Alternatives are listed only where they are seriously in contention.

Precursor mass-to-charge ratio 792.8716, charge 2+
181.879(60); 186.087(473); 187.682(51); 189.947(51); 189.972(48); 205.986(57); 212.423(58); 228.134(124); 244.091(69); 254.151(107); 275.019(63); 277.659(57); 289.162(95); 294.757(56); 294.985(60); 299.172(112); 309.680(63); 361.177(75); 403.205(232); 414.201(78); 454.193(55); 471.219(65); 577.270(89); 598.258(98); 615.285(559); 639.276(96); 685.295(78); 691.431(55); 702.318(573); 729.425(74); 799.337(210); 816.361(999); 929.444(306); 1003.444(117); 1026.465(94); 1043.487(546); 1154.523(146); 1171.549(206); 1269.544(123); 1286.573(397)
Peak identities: 816.361 -> y7, 702.318 -> y6, 615.285 -> y5, 1043.487 -> y9, 186.087 -> b2, 1286.573 -> y11, 929.444 -> y8, 403.205 -> y3, 799.337 -> y7-NH3, 1171.549 -> y10, 1154.523 -> y10-NH3, 228.134 -> internal NL, 1269.544 -> y11-NH3, 299.172 -> b3, 598.258 -> y5-NH3, 639.276 -> b6-NH3, 289.162 -> y2, 1026.465 -> y9-NH3, 577.270 -> y10-H2O^2, 685.295 -> y6-NH3, 414.201 -> b4, 244.091 -> internal DQ, 471.219 -> internal NLDQ
Best hit: ANLDQNLNSPDNNR (0.99)
PTMs: none
Theoretical neutral mass: 1583.7288 Da
Precursor error: -0.1 ppm
Bond coverage: 10 of 13
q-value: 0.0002
Protein: Resistance to glucose repression protein 1 (REG1, Q00816)
Location: 413-426
Observed mass: 1583.729 Da

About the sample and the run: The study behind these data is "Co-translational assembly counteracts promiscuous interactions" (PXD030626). Source species: Saccharomyces cerevisiae. The study asks whether structural motifs in yeast nucleoporins drive co-translational assembly of nuclear pore subcomplexes. Quantitative mass spectrometry of StrepII-tagged Nsp1 pull-downs compared complex composition between Nup57 wild-type and Nup57 mutant strains (alpha-beta domain deletion and CCS1 chimeras with Nup82). Experimental condition: material: affinity pull-down eluate. Enzymatic digestion was performed using trypsin. MS used: Orbitrap Fusion Lumos. Where isotope peaks gave a fragment's charge, it was converted to its singly charged m/z.